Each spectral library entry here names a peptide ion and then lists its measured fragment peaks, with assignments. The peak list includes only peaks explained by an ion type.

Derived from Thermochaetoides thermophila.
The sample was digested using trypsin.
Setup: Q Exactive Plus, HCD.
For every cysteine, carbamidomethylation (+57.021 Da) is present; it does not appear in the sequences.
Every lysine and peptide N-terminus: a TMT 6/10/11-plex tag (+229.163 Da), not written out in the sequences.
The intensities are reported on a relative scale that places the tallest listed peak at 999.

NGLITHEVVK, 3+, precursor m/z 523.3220
#1 110.071;968 immonium H
#2 211.119;50 internal TH-CO
#3 230.170;232 cleaved tag
#4 239.113;108 internal TH
#5 267.108;103 internal HE
#6 368.156;53 internal THE
#7 376.275;642 y1
#8 401.233;102 b2
#9 420.760;213 y5²⁺
#10 424.252;152 b6-H2O²⁺
#11 433.257;331 b6²⁺
#12 471.284;56 y6²⁺
#13 475.343;822 y2
#14 486.324;96 a3
#15 488.773;39 b7-H2O²⁺
#16 497.778;717 b7²⁺
#17 514.318;553 b3
#18 517.320;127 parent-H2O³⁺
#19 547.312;139 b8²⁺
#20 574.411;945 y3
#21 596.846;39 b9²⁺
#22 599.406;67 a4
#23 627.401;612 b4
#24 685.442;122 y4-H2O
#25 700.456;53 a5
#26 703.454;853 y4
#27 710.439;300 b5-H2O
#28 728.449;999 b5
#29 840.513;145 y5
#30 941.564;53 y6
Match confidence: 0.99